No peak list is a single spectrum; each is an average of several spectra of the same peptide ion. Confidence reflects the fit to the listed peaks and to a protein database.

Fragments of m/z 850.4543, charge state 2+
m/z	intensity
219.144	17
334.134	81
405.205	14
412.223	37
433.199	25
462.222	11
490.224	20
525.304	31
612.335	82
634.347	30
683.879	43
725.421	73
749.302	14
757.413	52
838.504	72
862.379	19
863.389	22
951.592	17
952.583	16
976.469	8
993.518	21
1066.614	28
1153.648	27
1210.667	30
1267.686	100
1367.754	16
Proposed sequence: GEFVGGSDIILSLHQK
Confidence: confident, 99%
Mods: none
Elemental formula: C76H122N20O24
Calculated monoisotopic mass: 1698.8941 Da
Share of listed intensity explained: 91%
Bonds covered: 12 of 15
Residues whose order the peaks leave open: G1-E2, H14-K16
Fragment assignments:
334.134  b3
405.205  a4
412.223  y3
433.199  b4
462.222  a5
490.224  b5
525.304  y4
612.335  y5
634.347  y12++
683.879  y13++
725.421  y6
749.302  b8
757.413  y14++
838.504  y7
862.379  b9
951.592  y8
952.583  y8 M+1
1066.614  y9
1153.648  y10
1210.667  y11
1267.686  y12

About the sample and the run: Sample from Zea mays. Ions fragmented via CID.